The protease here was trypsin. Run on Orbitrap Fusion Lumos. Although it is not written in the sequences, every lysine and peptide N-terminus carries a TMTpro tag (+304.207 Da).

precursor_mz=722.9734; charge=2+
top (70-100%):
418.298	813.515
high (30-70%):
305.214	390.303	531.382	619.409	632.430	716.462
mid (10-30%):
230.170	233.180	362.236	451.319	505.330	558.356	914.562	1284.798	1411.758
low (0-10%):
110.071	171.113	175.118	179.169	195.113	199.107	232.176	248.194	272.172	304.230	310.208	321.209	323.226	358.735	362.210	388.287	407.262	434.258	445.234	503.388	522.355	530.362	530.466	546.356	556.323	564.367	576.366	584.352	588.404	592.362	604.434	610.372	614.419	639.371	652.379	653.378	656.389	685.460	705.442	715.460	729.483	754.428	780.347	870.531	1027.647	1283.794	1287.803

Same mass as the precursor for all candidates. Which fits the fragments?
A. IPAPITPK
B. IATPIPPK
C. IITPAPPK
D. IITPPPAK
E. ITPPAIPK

Which one? D, IITPPPAK.

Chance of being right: 99%
Identified fragments: internal-TP-28 = 171.113, internal-PP = 195.113, internal-TP = 199.107, whole tag = 305.214, y4^2 = 358.735, a1 = 390.303, y5^2 = 407.262, b1 = 418.298, y1 = 451.319, a2 = 503.388, y2-17 = 505.330, y2 = 522.355, b2 = 531.382, a3 = 604.434, b3-18 = 614.419, y3 = 619.409, b3 = 632.430, y4 = 716.462, b4 = 729.483, y5 = 813.515, y6 = 914.562, y7 = 1027.647